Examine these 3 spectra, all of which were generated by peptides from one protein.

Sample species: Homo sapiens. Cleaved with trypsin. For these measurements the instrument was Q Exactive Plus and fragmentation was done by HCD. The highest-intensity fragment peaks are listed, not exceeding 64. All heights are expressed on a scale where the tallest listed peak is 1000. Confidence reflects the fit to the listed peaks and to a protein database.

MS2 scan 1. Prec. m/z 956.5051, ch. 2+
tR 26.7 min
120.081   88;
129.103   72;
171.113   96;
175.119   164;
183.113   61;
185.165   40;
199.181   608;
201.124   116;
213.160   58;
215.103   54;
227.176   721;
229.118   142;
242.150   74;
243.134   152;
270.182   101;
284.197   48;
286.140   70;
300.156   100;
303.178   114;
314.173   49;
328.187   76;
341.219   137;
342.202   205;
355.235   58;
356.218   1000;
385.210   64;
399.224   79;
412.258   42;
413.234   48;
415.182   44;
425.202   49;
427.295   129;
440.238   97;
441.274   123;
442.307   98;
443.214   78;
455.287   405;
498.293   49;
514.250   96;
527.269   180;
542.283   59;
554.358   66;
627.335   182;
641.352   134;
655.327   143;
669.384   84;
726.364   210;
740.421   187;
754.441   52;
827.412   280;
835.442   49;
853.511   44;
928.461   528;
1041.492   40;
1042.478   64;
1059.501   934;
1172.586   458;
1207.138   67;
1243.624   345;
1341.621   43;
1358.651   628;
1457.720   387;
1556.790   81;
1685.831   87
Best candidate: IIEVVDAIMTTAQSHQR (almost certain)
Annotation: b3 = 356.218 | y9 = 1059.501 | b2 = 227.176 | y12 = 1358.651 | a2 = 199.181 | y8 = 928.461 | y10 = 1172.586 | b4 = 455.287 | y13 = 1457.720 | y11 = 1243.624 | y7 = 827.412 | y6 = 726.364 | internal IEV = 342.202 | b7 = 740.421 | y4 = 527.269 | y1 = 175.119 | internal IE = 243.134 | y5 = 655.327 | internal EV = 229.118 | a4 = 427.295 | internal IEVV = 441.274 | internal EV-CO = 201.124 | y2 = 303.178 | internal DAI = 300.156 | y3 = 440.238 | y15 = 1685.831 | b6 = 669.384 | y14 = 1556.790 | internal VDAI = 399.224 | internal EVVD = 443.214 | internal EVV = 328.187 | internal VDA = 286.140 | b5 = 554.358 | y9-NH3 = 1042.478 | internal VVDA = 385.210 | internal VD = 215.103 | internal VVD = 314.173 | b8 = 853.511 | y12-NH3 = 1341.621 | y9-H2O = 1041.492

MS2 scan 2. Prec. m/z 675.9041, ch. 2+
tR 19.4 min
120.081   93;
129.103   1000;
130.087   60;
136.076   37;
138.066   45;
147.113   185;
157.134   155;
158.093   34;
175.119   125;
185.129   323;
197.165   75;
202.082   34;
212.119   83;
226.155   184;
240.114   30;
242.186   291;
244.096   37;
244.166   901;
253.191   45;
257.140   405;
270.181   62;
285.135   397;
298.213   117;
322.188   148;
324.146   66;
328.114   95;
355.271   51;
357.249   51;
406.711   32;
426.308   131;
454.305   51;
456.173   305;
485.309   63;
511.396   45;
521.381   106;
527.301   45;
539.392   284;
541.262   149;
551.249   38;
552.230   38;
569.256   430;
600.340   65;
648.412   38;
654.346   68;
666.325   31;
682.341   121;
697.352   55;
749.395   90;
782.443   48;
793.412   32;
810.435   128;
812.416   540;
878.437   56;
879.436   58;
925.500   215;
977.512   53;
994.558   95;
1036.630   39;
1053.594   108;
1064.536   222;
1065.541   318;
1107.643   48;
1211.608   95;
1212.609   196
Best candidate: LAIKLPDDQIPK (almost certain)
Annotation: y1-H2O = 129.103 | y2 = 244.166 | y7 = 812.416 | internal PDDQI = 569.256 | b2 = 185.129 | internal PDDQ = 456.173 | b5 = 539.392 | y8 = 925.500 | y1 = 147.113 | y2-H2O = 226.155 | a2 = 157.134 | b4 = 426.308 | b3 = 298.213 | y9 = 1053.594 | b5-H2O = 521.381 | internal PDD = 328.114 | b9 = 994.558 | y5 = 600.340 | y4 = 485.309 | y1-NH3 = 130.087 | y6-H2O = 697.352 | internal IKL = 355.271 | y3 = 357.249 | b10 = 1107.643 | y9 2+ = 527.301 | a5 = 511.396 | y7 2+ = 406.711
Likely co-fragmented peptide: HFSVEGQLEFR (2+), giving y1 = 175.119 | b2 = 285.135 | y2 = 322.188 | y6 = 749.395 | y7 = 878.437 | y8 = 977.512 | y9 = 1064.536 | y10 = 1211.608

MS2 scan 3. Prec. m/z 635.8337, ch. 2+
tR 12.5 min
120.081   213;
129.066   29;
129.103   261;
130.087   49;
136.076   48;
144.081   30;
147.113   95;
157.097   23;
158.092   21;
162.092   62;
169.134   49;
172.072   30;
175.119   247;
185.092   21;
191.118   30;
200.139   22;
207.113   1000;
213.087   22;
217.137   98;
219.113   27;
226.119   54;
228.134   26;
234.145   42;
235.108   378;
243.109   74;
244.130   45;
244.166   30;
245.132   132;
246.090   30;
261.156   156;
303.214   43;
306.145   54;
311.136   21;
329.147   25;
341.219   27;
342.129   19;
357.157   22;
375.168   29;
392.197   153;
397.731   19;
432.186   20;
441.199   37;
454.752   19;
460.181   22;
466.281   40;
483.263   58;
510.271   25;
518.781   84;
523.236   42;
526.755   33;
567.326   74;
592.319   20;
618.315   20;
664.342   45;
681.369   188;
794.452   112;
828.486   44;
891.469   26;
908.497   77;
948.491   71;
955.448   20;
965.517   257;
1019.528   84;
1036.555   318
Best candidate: SFAGNLNTYKR (almost certain)
Annotation: a2 = 207.113 | b2 = 235.108 | y9 = 1036.555 | y8 = 965.517 | y1 = 175.119 | immonium F = 120.081 | y5 = 681.369 | y6 = 794.452 | y9-NH3 = 1019.528 | y9 2+ = 518.781 | y7 = 908.497 | y4 = 567.326 | internal AGN = 243.109 | y8-NH3 = 948.491 | y8 2+ = 483.263 | b3 = 306.145 | immonium Y = 136.076 | y5-NH3 = 664.342 | y2 = 303.214 | y3 = 466.281 | internal FA-CO = 191.118 | internal GN = 172.072 | internal AG = 129.066 | internal FA = 219.113 | internal NL = 228.134 | y7-NH3 = 891.469 | y9-NH3 2+ = 510.271 | b5-NH3 = 460.181 | internal NL-CO = 200.139 | y1-NH3 = 158.092 | y10 2+ = 592.319 | y7 2+ = 454.752 | y6 2+ = 397.731

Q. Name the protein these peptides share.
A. ATP-dependent 6-phosphofructokinase, platelet type (PFKP, Q01813).

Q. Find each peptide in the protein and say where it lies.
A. IIEVVDAIMTTAQSHQR (194-210), SFAGNLNTYKR (386-396), LAIKLPDDQIPK (397-408).

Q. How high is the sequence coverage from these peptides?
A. Sequence coverage: 40/784 residues, 5%.